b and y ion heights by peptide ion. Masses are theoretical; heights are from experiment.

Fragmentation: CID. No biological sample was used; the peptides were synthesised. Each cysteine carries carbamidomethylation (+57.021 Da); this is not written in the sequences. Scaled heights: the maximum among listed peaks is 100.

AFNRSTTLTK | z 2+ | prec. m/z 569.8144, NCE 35
219.11=2% b(2)
248.16=29% y(2)
282.17=1% y(5)(2+)
333.16=3% b(3)
339.17=2% b(6)(2+)
361.24=12% y(3)
403.74=4% y(7)(2+)
446.24=6% b(8)(2+)
460.76=22% y(8)(2+)
462.29=21% y(4)
489.26=15% b(4)
496.76=35% b(9)(2+)
534.30=28% y(9)(2+)
563.34=19% y(5)
650.37=11% y(6)
677.34=16% b(6)
778.38=27% b(7)
806.47=4% y(7)
891.47=100% b(8)
920.52=12% y(8)
992.52=82% b(9)
1067.58=1% y(9)

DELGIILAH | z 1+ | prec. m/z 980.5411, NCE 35
340.20=36% y(3)
358.16=8% b(3)
415.18=23% b(4)
453.28=38% y(4)
528.27=46% b(5)
566.37=6% y(5)
623.39=48% y(6)
641.35=73% b(6)
736.47=70% y(7)
754.43=61% b(7)
825.47=100% b(8)
865.51=39% y(8)

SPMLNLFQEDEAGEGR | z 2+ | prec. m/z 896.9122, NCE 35
316.13=3% b(3)
361.18=4% y(3)
418.20=12% y(4)
429.22=6% b(4)
489.24=15% y(5)
543.26=10% b(5)
569.24=3% y(10)(2+)
618.28=20% y(6)
625.79=2% y(11)(2+)
656.34=24% b(6)
682.81=3% y(12)(2+)
733.31=30% y(7)
739.35=7% y(13)(2+)
803.41=12% b(7)
804.87=10% y(14)(2+)
853.40=10% y(15)(2+)
862.35=35% y(8)
931.47=10% b(8)
990.41=56% y(9)
1060.51=8% b(9)
1137.48=100% y(10)
1175.54=10% b(10)
1250.56=36% y(11)
1304.58=8% b(11)
1364.61=51% y(12)
1375.62=11% b(12)
1432.64=2% b(13)
1477.69=15% y(13)
1561.68=12% b(14)
1608.73=4% y(14)
1618.71=1% b(15)

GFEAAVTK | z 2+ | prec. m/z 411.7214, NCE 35
147.11=2% y(1)
205.10=41% b(2)
248.16=7% y(2)
309.68=2% y(6)(2+)
334.14=12% b(3)
347.23=5% y(3)
383.21=3% y(7)(2+)
405.18=2% b(4)
418.27=6% y(4)
476.21=4% b(5)
489.30=32% y(5)
575.28=6% b(6)
618.35=100% y(6)
676.33=3% b(7)
765.41=1% y(7)

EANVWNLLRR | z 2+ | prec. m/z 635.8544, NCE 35
175.12=1% y(1)
201.09=4% b(2)
315.13=32% b(3)
331.22=5% y(2)
336.22=3% y(5)(2+)
414.20=17% b(4)
429.26=18% y(6)(2+)
444.30=7% y(3)
478.79=28% y(7)(2+)
535.81=20% y(8)(2+)
548.80=3% b(9)(2+)
557.39=10% y(4)
600.28=11% b(5)
671.43=14% y(5)
714.32=4% b(6)
827.40=5% b(7)
857.51=22% y(6)
940.49=17% b(8)
956.58=3% y(7)
1070.62=1% y(8)
1096.59=100% b(9)
1141.66=1% y(9)

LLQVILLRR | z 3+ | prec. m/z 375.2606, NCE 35
166.11=1% y(2)(2+)
175.12=4% y(1)
222.66=1% y(3)(2+)
227.18=67% b(2)
279.20=4% y(4)(2+)
331.22=2% y(2)
335.74=10% y(5)(2+)
355.23=10% b(3)
385.27=47% y(6)(2+)
444.30=1% y(3)
454.30=3% b(4)
475.33=1% b(8)(2+)
505.85=100% y(8)(2+)
557.39=1% y(4)
567.39=1% b(5)
670.47=1% y(5)
680.47=1% b(6)
769.54=1% y(6)
793.55=1% b(7)
949.66=1% b(8)

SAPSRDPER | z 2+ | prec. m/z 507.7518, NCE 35
159.08=1% b(2)
175.12=8% y(1)
250.13=1% b(5)(2+)
256.13=1% b(3)
304.16=1% y(2)
307.65=1% b(6)(2+)
343.16=1% b(4)
356.17=1% b(7)(2+)
380.19=1% y(6)(2+)
401.21=87% y(3)
420.70=9% b(8)(2+)
464.24=3% y(8)(2+)
499.26=17% b(5)
516.24=1% y(4)
614.29=100% b(6)
672.34=1% y(5)
711.34=1% b(7)
759.37=1% y(6)
840.38=8% b(8)
856.43=1% y(7)
927.46=1% y(8)

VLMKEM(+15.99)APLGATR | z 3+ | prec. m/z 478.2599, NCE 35
174.11=1% y(3)(2+)
175.12=7% y(1)
202.62=2% y(4)(2+)
213.16=9% b(2)
259.16=2% y(5)(2+)
276.17=4% y(2)
301.17=2% b(5)(2+)
307.68=100% y(6)(2+)
343.20=10% y(7)(2+)
344.20=4% b(3)
347.20=11% y(3)
404.23=58% y(4)
410.21=35% b(7)(2+)
416.72=9% y(8)(2+)
458.74=29% b(8)(2+)
472.30=34% b(4)
481.24=1% y(9)(2+)
515.28=26% b(9)(2+)
517.31=16% y(5)
543.79=6% b(10)(2+)
545.29=5% y(10)(2+)
579.31=7% b(11)(2+)
601.34=9% b(5)
610.81=71% y(11)(2+)
614.36=39% y(6)
629.83=4% b(12)(2+)
667.35=9% y(12)(2+)
685.40=2% y(7)
748.37=6% b(6)
819.41=40% b(7)
916.46=1% b(8)
1029.55=1% b(9)